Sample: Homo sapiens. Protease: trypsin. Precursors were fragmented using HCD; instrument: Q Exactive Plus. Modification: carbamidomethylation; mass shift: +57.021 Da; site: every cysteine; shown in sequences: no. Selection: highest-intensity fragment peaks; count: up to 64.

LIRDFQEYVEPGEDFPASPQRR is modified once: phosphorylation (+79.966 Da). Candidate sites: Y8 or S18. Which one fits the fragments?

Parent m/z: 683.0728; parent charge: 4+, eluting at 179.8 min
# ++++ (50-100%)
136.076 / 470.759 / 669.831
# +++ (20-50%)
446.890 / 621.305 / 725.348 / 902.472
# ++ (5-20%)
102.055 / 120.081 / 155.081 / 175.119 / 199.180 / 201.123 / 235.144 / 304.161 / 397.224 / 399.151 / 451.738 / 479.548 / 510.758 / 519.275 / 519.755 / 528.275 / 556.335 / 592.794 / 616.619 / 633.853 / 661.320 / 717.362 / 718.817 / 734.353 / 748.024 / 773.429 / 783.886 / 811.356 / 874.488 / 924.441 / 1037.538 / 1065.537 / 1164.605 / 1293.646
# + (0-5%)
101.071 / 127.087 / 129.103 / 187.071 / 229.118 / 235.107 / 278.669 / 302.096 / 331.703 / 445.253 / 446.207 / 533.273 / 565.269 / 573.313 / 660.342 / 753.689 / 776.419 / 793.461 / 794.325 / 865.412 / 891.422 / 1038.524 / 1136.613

The modification is assigned to S18: LIRDFQEYVEPGEDFPAS(ph)PQRR. When tested against y12++ at 718.817, b8+ at 1065.537 and b10+ at 1293.646, the placement at S18 holds and the placement at Y8 does not.

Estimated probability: 0.99
Matched peaks: 175.119: y1+ | 556.335: y4+ | 278.669: y4++ | 891.422: y7+ | 718.817: y12++ | 479.548: y12+++ | 773.429: b6+ | 902.472: b7+ | 451.738: b7++ | 1065.537: b8+ | 533.273: b8++ | 1164.605: b9+ | 1293.646: b10+ | 397.224: y7-H3PO4++ | 470.759: y8-H3PO4++ | 528.275: y9-H3PO4++ | 592.794: y10-H3PO4++ | 621.305: y11-H3PO4++ | 669.831: y12-H3PO4++ | 734.353: y13-H3PO4++ | 783.886: y14-H3PO4++ | 865.412: y15-H3PO4++ | 199.180: a2+ | 1037.538: a8+ | 1136.613: a9+ | 127.087: int PG-CO | 155.081: int PG | 187.071: int GE | 201.123: int VE-CO | 229.118: int VE | 302.096: int GED | 399.151: int PGED | 101.071: Imm-Q | 102.055: Imm-E | 120.081: Imm-F | 136.076: Imm-Y